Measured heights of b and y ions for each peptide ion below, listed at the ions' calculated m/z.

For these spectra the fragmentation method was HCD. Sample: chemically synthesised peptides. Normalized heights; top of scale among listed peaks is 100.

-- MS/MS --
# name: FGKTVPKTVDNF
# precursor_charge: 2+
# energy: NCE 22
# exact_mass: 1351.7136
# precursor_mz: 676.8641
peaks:
[166.086:6] "y1",
[280.129:33] "y2",
[333.192:30] "b3",
[395.156:8] "y3",
[434.240:19] "b4",
[479.790:3] "b9++",
[494.225:2] "y4",
[533.308:84] "b5",
[537.303:17] "b10++",
[574.819:28] "y10++",
[594.325:24] "b11++",
[595.272:5] "y5",
[603.330:28] "y11++",
[630.361:4] "b6",
[723.367:4] "y6",
[758.456:4] "b7",
[820.420:100] "y7",
[859.504:3] "b8",
[919.488:18] "y8",
[958.572:11] "b9",
[1020.536:33] "y9",
[1073.599:14] "b10",
[1148.631:1] "y10"

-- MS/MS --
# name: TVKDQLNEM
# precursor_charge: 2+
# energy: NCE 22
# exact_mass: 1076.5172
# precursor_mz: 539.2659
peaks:
[150.058:44] "y1",
[201.123:100] "b2",
[279.101:24] "y2",
[393.144:19] "y3",
[400.219:11] "b7++",
[464.740:55] "b8++",
[506.228:7] "y4",
[572.304:13] "b5",
[685.388:37] "b6",
[799.431:45] "b7",
[877.408:99] "y7",
[928.473:39] "b8"

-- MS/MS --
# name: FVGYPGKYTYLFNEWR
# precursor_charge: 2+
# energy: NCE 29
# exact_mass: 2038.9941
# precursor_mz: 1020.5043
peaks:
[175.119:8] "y1",
[247.144:39] "b2",
[304.166:66] "b3",
[361.198:19] "y2",
[467.229:8] "b4",
[604.284:6] "y4",
[710.356:11] "y10++",
[738.867:4] "y11++",
[751.352:16] "y5",
[787.394:97] "y12++",
[864.436:15] "y6",
[868.925:12] "y13++",
[897.436:18] "y14++",
[912.461:7] "b8",
[946.970:7] "y15++",
[1027.500:16] "y7",
[1128.547:27] "y8",
[1176.572:2] "b10",
[1291.611:43] "y9",
[1419.706:8] "y10",
[1573.780:100] "y12",
[1793.865:7] "y14"

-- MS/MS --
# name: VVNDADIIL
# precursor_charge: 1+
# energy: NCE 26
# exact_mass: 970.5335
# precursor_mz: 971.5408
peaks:
[199.144:5] "b2",
[245.186:1] "y2",
[313.187:7] "b3",
[428.214:14] "b4",
[499.251:14] "b5",
[614.278:100] "b6",
[727.362:81] "b7",
[773.404:2] "y7",
[840.446:28] "b8"

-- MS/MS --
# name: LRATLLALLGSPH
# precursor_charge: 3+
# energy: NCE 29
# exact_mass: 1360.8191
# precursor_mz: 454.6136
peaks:
[156.077:22] "y1",
[253.130:87] "y2",
[255.637:12] "y5++",
[270.192:1] "b2",
[278.184:1] "b5++",
[312.179:5] "y6++",
[334.726:4] "b6++",
[340.162:8] "y3",
[341.230:1] "b3",
[347.698:1] "y7++",
[370.245:10] "b7++",
[397.183:94] "y4",
[426.787:2] "b8++",
[442.277:5] "b4",
[510.267:60] "y5",
[555.356:35] "b11++",
[555.361:35] "b5",
[623.351:16] "y6",
[668.445:34] "b6",
[694.388:9] "y7",
[739.482:100] "b7",
[807.472:1] "y8",
[852.567:47] "b8"

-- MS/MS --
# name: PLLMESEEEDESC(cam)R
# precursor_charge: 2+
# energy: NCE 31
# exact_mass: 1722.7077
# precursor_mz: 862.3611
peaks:
[175.119:8] "y1",
[211.144:100] "b2",
[324.228:57] "b3",
[422.182:15] "y3",
[455.269:8] "b4",
[551.224:25] "y4",
[584.311:4] "b5",
[666.251:7] "y5",
[795.294:12] "y6",
[924.336:18] "y7",
[1053.379:16] "y8",
[1140.411:50] "y9",
[1269.454:39] "y10",
[1400.494:45] "y11",
[1513.578:31] "y12",
[1626.662:7] "y13"

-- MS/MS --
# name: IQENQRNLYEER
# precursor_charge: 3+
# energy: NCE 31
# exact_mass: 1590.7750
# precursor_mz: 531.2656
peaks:
[175.119:4] "y1",
[242.150:8] "b2",
[298.637:1] "y4++",
[304.162:8] "y2",
[355.179:1] "y5++",
[371.193:1] "b3",
[385.201:1] "b6++",
[433.204:3] "y3",
[442.223:1] "b7++",
[490.251:2] "y7++",
[498.765:1] "b8++",
[554.281:3] "y8++",
[596.267:6] "y4",
[611.302:16] "y9++",
[675.823:100] "y10++",
[709.339:1] "b11++",
[709.352:1] "y5",
[739.853:84] "y11++",
[823.394:2] "y6",
[883.438:1] "b7",
[996.522:1] "b8"

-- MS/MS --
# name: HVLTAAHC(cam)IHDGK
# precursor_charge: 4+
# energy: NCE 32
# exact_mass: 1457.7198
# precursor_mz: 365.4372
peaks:
[147.113:37] "y1",
[204.134:69] "y2",
[228.614:6] "y4++",
[237.135:100] "b2",
[289.469:15] "y7+++",
[313.148:4] "y8+++",
[319.161:42] "y3",
[350.219:30] "b3",
[365.703:7] "b7++",
[419.205:3] "b11+++",
[433.701:36] "y7++",
[438.212:16] "b12+++",
[445.719:11] "b8++",
[451.266:16] "b4",
[456.220:38] "y4",
[469.219:9] "y8++",
[504.738:6] "y9++",
[522.303:10] "b5",
[555.261:7] "y10++",
[569.304:15] "y5",
[593.341:12] "b6",
[729.335:36] "y6",
[866.394:5] "y7",
[937.431:4] "y8"

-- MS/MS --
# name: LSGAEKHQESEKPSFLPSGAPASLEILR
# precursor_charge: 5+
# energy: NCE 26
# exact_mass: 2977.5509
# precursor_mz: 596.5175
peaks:
[175.119:12] "y1",
[201.123:13] "b2",
[201.147:1] "y3++",
[258.145:1] "b3",
[288.203:12] "y2",
[322.211:9] "y5++",
[329.182:1] "b4",
[365.727:5] "y6++",
[401.287:36] "y3",
[426.222:2] "b8++",
[449.771:100] "y8++",
[458.225:1] "b5",
[485.290:2] "y9++",
[490.743:3] "b9++",
[530.330:85] "y4",
[534.259:1] "b10++",
[552.606:1] "b15+++",
[586.320:1] "b6",
[590.300:15] "b16+++",
[598.781:2] "b11++",
[605.843:2] "y12++",
[622.651:5] "b17+++",
[643.414:26] "y5",
[651.662:4] "b18+++",
[662.828:3] "b12++",
[670.669:45] "b19+++",
[694.348:85] "b20+++",
[723.378:2] "b7",
[726.699:4] "b21+++",
[730.446:53] "y6",
[750.378:7] "b22+++",
[779.389:3] "b23+++",
[801.483:21] "y7",
[828.405:5] "b15++",
[884.947:24] "b16++",
[898.536:13] "y8",
[933.473:1] "b17++",
[976.989:2] "b18++",
[1005.500:10] "b19++",
[1041.019:30] "b20++",
[1125.063:1] "b22++",
[1196.554:1] "b11"

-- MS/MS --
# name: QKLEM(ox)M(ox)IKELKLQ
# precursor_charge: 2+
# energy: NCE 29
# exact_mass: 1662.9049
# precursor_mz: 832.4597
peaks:
[147.076:47] "y1",
[257.161:14] "b2",
[260.160:73] "y2",
[370.245:47] "b3",
[388.255:76] "y3",
[499.287:11] "b4",
[501.340:32] "y4",
[582.294:10] "b9++",
[583.320:6] "y9++",
[638.836:19] "b10++",
[646.323:5] "b5",
[647.841:9] "y10++",
[702.883:48] "b11++",
[704.383:16] "y11++",
[758.477:30] "y6",
[759.425:100] "b12++",
[871.561:12] "y7",
[906.442:14] "b7",
[1018.597:14] "y8",
[1034.537:5] "b8",
[1163.580:12] "b9",
[1165.632:11] "y9",
[1276.664:18] "b10",
[1294.675:16] "y10",
[1404.759:5] "b11",
[1407.759:22] "y11"

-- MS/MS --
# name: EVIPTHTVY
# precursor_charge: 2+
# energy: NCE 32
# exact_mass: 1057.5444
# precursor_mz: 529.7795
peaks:
[182.081:46] "y1",
[229.118:92] "b2",
[281.150:3] "y2",
[342.202:5] "b3",
[359.182:33] "y6++",
[415.724:4] "y7++",
[519.256:27] "y4",
[620.304:8] "y5",
[717.357:100] "y6",
[778.409:2] "b7",
[830.441:31] "y7",
[877.478:2] "b8"